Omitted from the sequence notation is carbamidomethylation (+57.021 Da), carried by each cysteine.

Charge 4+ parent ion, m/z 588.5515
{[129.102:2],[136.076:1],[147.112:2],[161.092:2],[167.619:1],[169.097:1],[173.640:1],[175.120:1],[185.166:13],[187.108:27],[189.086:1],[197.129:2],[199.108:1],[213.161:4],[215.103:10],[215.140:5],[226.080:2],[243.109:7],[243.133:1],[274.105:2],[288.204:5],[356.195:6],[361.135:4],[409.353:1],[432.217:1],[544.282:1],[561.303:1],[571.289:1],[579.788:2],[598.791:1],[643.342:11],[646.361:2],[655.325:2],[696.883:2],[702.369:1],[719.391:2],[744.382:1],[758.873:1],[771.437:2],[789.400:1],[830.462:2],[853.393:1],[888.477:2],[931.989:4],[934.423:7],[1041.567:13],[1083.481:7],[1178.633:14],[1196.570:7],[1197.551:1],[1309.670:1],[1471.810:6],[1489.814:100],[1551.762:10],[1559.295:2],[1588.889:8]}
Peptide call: DVTSSSDAVPTIHGNVKPEEIR
Confidence: likely
Runners-up: DVTSSSDAVPTLHGNVKPEEIR (long shot)
Measured neutral mass: 2350.177 Da
Fragment ions for the first candidate: internal TS-CO = 161.092 | y(1) = 175.120 | a(2) = 187.108 | internal TS = 189.086 | internal VP = 197.129 | internal PT = 199.108 | b(2) = 215.103 | internal TI = 215.140 | internal EI = 243.133 | internal SDA = 274.105 | y(2) = 288.204 | internal SSDA = 361.135 | y(5) = 643.342 | y(11)(2+) = 646.361 | y(12)(2+) = 696.883 | y(6) = 771.437 | y(15)(2+) = 830.462 | y(9) = 1041.567 | y(10) = 1178.633 | y(13)-H2O = 1471.810 | y(13) = 1489.814 | y(14) = 1588.889

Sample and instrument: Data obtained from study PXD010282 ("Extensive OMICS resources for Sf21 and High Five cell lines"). Organisms in this study: Spodoptera frugiperda and Trichoplusia ni. Recorded for this sample: strain: High Five; material: cells; extract: tryptic peptides, high pH reversed-phase prefractionated; method: MaxQuant Andromeda peak list, HCD FTMS. Peptides were produced with trypsin as the protease. Charge deconvolution was applied to those fragments whose charge was readable.